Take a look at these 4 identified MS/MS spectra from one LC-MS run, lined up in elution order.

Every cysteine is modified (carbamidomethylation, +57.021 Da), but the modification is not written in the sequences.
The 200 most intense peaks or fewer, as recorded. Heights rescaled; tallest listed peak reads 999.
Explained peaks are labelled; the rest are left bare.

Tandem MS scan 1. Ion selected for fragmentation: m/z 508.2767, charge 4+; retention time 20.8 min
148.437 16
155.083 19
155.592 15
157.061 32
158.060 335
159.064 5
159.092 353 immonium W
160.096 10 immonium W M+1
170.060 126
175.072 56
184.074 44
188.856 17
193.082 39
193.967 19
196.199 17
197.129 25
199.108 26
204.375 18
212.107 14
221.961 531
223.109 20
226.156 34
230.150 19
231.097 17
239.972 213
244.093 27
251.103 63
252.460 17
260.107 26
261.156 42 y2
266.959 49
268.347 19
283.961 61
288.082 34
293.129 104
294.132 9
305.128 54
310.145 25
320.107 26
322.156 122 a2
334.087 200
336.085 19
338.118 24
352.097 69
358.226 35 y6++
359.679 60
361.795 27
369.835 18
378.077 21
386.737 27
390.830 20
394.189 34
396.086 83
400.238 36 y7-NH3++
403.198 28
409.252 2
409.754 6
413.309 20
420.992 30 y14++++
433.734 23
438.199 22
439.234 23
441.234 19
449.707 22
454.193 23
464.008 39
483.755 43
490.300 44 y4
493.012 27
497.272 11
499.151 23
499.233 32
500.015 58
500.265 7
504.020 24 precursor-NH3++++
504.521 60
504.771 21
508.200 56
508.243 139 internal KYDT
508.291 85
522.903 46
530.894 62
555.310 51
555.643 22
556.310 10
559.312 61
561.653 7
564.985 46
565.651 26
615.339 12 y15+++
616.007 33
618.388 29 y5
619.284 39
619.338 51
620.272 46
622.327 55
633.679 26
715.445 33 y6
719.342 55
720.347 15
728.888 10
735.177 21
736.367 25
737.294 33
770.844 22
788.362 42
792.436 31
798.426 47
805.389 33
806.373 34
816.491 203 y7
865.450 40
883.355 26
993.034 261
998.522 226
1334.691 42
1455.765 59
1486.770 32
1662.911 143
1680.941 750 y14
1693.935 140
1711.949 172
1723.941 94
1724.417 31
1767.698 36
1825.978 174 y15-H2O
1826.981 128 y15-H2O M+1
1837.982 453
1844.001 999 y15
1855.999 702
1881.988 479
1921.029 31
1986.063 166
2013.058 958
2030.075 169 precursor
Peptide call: WYSSKRKYDTPKTKKN - 0.90
Formula: C92H144N26O26; Explained intensity: 28%; Backbone bonds with an ion: 7 of 15; Protein's organism: Homo sapiens

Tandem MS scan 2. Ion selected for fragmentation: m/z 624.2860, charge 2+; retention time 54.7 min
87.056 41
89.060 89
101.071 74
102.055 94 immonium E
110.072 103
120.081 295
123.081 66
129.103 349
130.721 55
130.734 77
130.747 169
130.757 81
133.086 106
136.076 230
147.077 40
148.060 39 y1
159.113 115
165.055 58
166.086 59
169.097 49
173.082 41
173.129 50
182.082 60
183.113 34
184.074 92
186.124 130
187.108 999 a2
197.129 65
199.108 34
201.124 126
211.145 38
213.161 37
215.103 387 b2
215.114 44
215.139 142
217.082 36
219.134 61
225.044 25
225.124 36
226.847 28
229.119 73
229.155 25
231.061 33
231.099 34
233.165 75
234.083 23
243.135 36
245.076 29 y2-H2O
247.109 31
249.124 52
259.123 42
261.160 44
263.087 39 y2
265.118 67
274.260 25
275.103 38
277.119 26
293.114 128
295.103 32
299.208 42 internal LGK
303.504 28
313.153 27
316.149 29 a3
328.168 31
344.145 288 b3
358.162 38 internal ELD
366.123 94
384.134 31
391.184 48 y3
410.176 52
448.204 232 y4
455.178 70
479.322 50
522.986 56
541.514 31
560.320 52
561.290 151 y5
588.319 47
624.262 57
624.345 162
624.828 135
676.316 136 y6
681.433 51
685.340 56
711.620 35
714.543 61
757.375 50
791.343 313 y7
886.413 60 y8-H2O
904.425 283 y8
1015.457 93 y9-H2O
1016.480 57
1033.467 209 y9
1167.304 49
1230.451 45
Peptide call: DVELDDLGKDE - 0.99
Formula: C51H82N12O24; Explained intensity: 40%; Backbone bonds with an ion: 9 of 10; Protein's organism: Homo sapiens

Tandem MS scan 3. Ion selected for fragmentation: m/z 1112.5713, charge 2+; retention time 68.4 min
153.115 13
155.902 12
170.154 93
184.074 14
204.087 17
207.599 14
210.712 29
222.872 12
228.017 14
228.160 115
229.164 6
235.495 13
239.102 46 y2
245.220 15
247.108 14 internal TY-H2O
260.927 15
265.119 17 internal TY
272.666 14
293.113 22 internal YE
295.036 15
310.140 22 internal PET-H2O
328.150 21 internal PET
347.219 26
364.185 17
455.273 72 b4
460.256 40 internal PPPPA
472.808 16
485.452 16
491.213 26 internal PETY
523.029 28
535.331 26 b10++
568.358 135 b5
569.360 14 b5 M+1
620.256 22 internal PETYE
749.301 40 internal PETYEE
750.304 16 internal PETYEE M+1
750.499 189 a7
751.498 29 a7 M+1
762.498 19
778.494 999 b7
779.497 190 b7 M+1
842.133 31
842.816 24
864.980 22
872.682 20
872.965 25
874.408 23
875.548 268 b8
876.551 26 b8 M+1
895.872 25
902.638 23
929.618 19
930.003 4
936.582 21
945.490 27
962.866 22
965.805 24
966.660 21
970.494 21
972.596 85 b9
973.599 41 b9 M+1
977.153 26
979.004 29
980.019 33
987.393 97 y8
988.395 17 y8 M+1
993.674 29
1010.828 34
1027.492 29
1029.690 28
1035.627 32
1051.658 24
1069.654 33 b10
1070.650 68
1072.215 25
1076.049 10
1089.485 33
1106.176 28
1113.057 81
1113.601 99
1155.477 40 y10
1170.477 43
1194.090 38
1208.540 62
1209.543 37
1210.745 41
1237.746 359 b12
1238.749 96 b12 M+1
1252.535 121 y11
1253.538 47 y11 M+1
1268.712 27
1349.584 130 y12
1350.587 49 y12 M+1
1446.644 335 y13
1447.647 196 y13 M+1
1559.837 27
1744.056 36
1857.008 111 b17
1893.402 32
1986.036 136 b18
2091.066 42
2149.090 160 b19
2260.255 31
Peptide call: GIQRIPLPPPPAPETYEEYG - 0.99
Formula: C103H154N24O31; Explained intensity: 69%; Backbone bonds with an ion: 10 of 19; Protein's organism: Homo sapiens

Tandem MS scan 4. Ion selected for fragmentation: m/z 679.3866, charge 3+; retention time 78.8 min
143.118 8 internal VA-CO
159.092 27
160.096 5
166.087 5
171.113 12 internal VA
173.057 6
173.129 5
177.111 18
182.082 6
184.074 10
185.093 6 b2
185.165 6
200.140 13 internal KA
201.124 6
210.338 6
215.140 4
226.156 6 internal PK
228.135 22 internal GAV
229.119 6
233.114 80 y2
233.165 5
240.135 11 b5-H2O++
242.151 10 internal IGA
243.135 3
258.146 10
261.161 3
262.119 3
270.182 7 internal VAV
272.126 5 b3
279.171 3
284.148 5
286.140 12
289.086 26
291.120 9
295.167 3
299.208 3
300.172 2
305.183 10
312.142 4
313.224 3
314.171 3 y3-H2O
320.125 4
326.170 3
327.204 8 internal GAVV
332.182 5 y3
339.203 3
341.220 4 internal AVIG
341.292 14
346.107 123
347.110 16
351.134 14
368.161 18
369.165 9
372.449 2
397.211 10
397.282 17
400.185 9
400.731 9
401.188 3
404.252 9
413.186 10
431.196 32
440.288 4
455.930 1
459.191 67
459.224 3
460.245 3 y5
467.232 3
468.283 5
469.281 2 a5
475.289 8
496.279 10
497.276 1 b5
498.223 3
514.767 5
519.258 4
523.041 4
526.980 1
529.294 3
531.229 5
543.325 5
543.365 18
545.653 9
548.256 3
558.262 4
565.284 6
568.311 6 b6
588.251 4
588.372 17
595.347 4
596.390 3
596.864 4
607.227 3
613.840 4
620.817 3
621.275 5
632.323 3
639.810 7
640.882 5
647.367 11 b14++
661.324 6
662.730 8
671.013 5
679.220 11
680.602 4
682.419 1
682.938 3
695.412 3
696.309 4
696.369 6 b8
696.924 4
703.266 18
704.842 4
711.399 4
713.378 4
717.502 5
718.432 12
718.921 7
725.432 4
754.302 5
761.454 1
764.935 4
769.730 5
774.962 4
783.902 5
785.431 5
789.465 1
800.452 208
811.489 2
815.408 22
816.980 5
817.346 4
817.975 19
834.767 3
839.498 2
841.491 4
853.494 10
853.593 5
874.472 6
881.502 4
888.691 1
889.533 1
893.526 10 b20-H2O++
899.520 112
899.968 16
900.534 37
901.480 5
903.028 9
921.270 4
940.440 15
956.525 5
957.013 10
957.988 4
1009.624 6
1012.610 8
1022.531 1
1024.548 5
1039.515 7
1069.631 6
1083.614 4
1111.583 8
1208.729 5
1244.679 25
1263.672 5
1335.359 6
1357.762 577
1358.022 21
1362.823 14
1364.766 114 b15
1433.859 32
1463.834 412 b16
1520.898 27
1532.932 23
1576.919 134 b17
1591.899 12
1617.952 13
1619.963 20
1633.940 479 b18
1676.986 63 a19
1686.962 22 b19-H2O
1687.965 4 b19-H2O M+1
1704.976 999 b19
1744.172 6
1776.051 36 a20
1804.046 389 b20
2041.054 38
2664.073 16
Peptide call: SPSPKAGAATGRIVAVIGAVVD - 0.90
Formula: C89H154N26O28; Explained intensity: 56%; Backbone bonds with an ion: 12 of 21; Protein's organism: Homo sapiens

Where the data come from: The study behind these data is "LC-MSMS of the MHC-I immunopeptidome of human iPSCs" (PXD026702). Organism: Homo sapiens. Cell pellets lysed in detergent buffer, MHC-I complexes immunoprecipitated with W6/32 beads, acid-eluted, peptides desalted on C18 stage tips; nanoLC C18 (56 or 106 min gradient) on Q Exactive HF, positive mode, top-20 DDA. Measurement was carried out with no protease digestion. These spectra were measured on Q Exactive HF.